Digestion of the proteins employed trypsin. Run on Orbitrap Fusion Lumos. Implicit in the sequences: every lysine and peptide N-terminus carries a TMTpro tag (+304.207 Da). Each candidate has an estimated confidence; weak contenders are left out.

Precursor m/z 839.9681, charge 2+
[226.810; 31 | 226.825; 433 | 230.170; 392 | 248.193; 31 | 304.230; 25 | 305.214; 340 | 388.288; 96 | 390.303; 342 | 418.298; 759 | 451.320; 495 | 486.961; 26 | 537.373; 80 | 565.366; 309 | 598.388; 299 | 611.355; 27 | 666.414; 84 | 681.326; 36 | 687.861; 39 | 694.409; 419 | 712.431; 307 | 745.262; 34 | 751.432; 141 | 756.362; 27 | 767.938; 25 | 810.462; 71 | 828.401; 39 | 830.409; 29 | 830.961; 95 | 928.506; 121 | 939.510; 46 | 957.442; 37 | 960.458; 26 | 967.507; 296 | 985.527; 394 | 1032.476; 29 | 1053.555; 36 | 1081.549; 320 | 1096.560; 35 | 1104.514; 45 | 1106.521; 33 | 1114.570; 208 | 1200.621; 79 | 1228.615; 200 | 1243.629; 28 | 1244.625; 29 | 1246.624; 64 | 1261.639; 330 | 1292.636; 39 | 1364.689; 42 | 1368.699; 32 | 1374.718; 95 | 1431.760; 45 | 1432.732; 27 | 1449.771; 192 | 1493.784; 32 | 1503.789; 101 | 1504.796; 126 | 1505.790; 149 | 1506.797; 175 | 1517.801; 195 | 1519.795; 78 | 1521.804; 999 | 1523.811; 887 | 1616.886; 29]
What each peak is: 451.320 is y1; 598.388 is y2; 712.431 is y3; 928.506 is y5; 985.527 is y6; 1114.570 is y7; 1261.639 is y8; 418.298 is b1; 565.366 is b2; 694.409 is b3; 751.432 is b4; 967.507 is b6; 1081.549 is b7; 1228.615 is b8; 1096.560 is y7-H2O; 1243.629 is y8-H2O; 390.303 is a1; 537.373 is a2; 666.414 is a3; 939.510 is a6; 1053.555 is a7; 1200.621 is a8; 830.961 is precursor-H2O++; 305.214 is whole tag; 1244.625 is y8-H2O M+1
Putative peptide: LFEGSENFK
Confidence: confident, 99%
Modified residues: only the fixed ones; Molecular formula: C65[13C]14H121N13[15N]4O22; Calculated monoisotopic mass: 1677.9223 Da; Explained intensity: 55%; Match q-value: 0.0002; Residues the ladder does not order: S5-E6